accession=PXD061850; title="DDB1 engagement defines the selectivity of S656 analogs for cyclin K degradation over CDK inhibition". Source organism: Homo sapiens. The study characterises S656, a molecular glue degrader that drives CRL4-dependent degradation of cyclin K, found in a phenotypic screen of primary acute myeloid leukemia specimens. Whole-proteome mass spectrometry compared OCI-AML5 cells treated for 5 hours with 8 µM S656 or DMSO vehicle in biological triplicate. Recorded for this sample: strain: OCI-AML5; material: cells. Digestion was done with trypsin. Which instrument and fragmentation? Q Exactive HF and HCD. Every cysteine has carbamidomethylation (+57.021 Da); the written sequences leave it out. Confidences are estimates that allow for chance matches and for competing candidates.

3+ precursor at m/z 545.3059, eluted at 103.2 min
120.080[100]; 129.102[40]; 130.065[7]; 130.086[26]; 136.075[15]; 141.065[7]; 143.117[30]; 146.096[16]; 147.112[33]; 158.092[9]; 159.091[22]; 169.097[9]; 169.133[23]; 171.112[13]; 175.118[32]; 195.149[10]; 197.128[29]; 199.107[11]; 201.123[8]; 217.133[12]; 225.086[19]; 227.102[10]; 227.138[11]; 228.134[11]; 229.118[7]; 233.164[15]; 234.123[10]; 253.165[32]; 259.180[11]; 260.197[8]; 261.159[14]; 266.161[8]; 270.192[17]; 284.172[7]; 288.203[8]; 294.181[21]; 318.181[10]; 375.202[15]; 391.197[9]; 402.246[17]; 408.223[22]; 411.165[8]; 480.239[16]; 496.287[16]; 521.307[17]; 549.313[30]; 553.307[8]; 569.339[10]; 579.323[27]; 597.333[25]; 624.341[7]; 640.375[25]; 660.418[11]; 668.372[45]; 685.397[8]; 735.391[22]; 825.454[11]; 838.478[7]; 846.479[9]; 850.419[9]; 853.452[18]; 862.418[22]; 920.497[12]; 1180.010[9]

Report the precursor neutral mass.
The value is 1632.896 Da, the product of (m/z − 1.00728) and 3.

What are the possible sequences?
- LRPETAQGIFLNFK (0.99)

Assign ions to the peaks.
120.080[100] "immonium F"; 129.102[40] "y1-H2O"; 130.065[7] "unassigned"; 130.086[26] "y1-NH3"; 136.075[15] "unassigned"; 141.065[7] "unassigned"; 143.117[30] "internal GI-CO"; 146.096[16] "unassigned"; 147.112[33] "y1"; 158.092[9] "unassigned"; 159.091[22] "unassigned"; 169.097[9] "unassigned"; 169.133[23] "unassigned"; 171.112[13] "internal GI"; 175.118[32] "b3-H2O(2+)"; 195.149[10] "unassigned"; 197.128[29] "unassigned"; 199.107[11] "internal PE-CO"; 201.123[8] "unassigned"; 217.133[12] "unassigned"; 225.086[19] "unassigned"; 227.102[10] "internal PE"; 227.138[11] "unassigned"; 228.134[11] "internal LN"; 229.118[7] "unassigned"; 233.164[15] "unassigned"; 234.123[10] "unassigned"; 253.165[32] "b2-NH3"; 259.180[11] "unassigned"; 260.197[8] "unassigned"; 261.159[14] "y4(2+)"; 266.161[8] "unassigned"; 270.192[17] "b2"; 284.172[7] "unassigned"; 288.203[8] "unassigned"; 294.181[21] "y2"; 318.181[10] "internal GIF"; 375.202[15] "internal FLN"; 391.197[9] "y3-NH3"; 402.246[17] "unassigned"; 408.223[22] "y3"; 411.165[8] "unassigned"; 480.239[16] "unassigned"; 496.287[16] "b4"; 521.307[17] "y4"; 549.313[30] "unassigned"; 553.307[8] "unassigned"; 569.339[10] "a5"; 579.323[27] "b5-H2O"; 597.333[25] "b5"; 624.341[7] "unassigned"; 640.375[25] "a6"; 660.418[11] "unassigned"; 668.372[45] "b6"; 685.397[8] "unassigned"; 735.391[22] "b13-H2O(2+)"; 825.454[11] "a8"; 838.478[7] "y7"; 846.479[9] "unassigned"; 850.419[9] "unassigned"; 853.452[18] "b8"; 862.418[22] "unassigned"; 920.497[12] "unassigned"; 1180.010[9] "unassigned"

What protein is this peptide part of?
Glycine--tRNA ligase (GARS1, P41250), residues 296 to 309.

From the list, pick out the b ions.
b2, b4, b5, b6 and b8.